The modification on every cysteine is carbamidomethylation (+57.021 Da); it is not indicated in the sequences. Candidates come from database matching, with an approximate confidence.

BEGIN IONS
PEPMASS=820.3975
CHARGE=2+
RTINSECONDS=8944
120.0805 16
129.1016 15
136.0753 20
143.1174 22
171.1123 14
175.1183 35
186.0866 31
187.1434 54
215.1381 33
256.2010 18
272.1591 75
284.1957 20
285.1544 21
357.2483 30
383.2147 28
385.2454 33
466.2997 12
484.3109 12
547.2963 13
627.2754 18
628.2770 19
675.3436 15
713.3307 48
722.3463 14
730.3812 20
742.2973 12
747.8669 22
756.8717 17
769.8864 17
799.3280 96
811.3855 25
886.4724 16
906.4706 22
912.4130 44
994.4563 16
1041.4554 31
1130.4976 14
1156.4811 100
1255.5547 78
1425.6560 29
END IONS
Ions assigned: {"175.1183": "y1 +R", "383.2147": "y3 +HA", "627.2754": "y5 +ED", "799.3280": "y7 +GD", "912.4130": "y8 +L", "1041.4554": "y9 +E", "1156.4811": "y10 +D", "1255.5547": "y11 +V", "628.2770": "y11++", "1425.6560": "y13 +GL", "713.3307": "y13++", "215.1381": "b2 +TL", "272.1591": "b3 +G", "385.2454": "b4 +L", "484.3109": "b5 +V", "466.2997": "b5-H2O", "187.1434": "a2", "357.2483": "a4", "811.3855": "precursor-H2O++", "143.1174": "int. LG-CO", "171.1123": "int. LG", "284.1957": "int. LGL"}
Top hit: TLGLVDELGDEDHAR
Assignment confidence: secure, 99%
Mods: none
Elemental formula: C68H110N20O27
Backbone bonds with an ion: 10 of 14

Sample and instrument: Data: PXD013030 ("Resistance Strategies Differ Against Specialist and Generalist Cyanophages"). Experimental condition: organism: Synechococcus; treatment: cyanophage infection. Digestion: trypsin. Recorded with HCD fragmentation (instrument: Q Exactive).